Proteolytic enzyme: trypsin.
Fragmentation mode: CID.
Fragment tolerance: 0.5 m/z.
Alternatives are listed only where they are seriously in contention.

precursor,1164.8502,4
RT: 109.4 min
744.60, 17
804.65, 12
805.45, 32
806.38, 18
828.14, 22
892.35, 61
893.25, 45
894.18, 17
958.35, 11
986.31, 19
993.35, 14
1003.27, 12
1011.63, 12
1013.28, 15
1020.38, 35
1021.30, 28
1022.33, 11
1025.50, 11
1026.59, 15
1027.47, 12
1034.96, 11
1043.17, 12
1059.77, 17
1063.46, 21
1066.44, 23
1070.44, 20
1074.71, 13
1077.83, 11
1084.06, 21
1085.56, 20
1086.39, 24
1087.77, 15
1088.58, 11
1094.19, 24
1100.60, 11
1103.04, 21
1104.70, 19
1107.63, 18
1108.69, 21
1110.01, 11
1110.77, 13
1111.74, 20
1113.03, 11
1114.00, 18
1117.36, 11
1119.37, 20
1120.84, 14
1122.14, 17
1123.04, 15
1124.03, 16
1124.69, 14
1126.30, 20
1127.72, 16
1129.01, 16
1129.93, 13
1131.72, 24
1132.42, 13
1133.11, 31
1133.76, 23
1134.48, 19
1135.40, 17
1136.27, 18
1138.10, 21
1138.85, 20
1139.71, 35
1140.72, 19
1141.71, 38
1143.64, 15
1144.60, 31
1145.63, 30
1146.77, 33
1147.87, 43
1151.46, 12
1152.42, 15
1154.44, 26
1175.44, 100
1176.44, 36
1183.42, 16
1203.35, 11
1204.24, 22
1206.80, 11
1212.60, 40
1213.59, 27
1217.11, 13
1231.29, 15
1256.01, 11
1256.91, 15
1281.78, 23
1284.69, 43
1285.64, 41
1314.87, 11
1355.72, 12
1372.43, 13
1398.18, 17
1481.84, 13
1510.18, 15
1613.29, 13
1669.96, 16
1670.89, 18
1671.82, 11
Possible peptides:
1. VILQAANSDIQQAWVQDIN[Deamidated]QVLETQRDFLNALQSPIEYQR - outside chance
2. VILQAANSDIQQAWVQ[Deamidated]DINQVLETQRDFLNALQSPIEYQR - outside chance
3. VILQAANSDIQQAWVQDINQ[Deamidated]VLETQRDFLNALQSPIEYQR - outside chance
4. VILQAANSDIQQAWVQDINQVLETQRDFLNALQSPIEYQR via the M+1 peak - outside chance
Explained peaks, assuming the first: 805.45 y6 | 806.38 y6 13C | 892.35 y7 | 1020.38 y8 | 1021.30 y8 13C | 1025.50 b10 | 1133.76 y9 | 1281.78 b12 | 1510.18 y25 2+ | 1613.29 b28 2+ | 1669.96 b29 2+